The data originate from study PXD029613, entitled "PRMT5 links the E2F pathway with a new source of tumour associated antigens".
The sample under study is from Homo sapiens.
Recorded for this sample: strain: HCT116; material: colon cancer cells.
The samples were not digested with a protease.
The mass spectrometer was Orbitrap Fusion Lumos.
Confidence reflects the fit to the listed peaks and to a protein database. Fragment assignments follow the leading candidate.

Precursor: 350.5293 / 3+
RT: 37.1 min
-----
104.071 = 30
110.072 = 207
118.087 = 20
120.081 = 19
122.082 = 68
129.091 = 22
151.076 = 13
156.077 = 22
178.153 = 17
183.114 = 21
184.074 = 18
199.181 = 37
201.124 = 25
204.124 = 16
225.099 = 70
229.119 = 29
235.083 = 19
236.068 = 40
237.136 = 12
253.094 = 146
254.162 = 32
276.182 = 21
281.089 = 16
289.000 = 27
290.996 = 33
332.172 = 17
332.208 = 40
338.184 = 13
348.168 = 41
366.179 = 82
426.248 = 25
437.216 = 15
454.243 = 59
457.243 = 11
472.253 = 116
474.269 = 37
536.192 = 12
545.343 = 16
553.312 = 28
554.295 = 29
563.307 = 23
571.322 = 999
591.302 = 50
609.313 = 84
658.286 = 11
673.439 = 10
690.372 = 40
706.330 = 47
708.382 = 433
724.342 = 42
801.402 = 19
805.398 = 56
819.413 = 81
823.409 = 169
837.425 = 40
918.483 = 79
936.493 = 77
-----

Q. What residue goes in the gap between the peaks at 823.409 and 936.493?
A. Difference 113.084, in line with leucine or isoleucine (L/I) (residue mass 113.084).

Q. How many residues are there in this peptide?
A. 9 amino acid residues.

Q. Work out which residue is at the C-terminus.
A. The residue is valine (V).

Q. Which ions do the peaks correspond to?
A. 110.072: imm. H | 118.087: y1 | 199.181: a2 | 225.099: int(DH-CO) | 229.119: y2-H2O | 253.094: int(DH) | 254.162: int(PR) | 366.179: int(LDH) | 454.243: int(PRAE) | 457.243: y4-NH3 | 474.269: y4 | 553.312: y5-H2O | 554.295: y5-NH3 | 571.322: y5 | 690.372: y6-H2O | 708.382: y6 | 805.398: y7-H2O | 823.409: y7 | 918.483: y8-H2O | 936.493: y8

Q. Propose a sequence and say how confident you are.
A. LLDHPRAEV
How sure: very strong

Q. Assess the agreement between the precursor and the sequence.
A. Using the theoretical m/z of 350.5295, one obtains an error of -0.4 ppm.

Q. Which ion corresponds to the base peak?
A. m/z 571.322 = y5; the last 5 residues (PRAEV), charge 1+.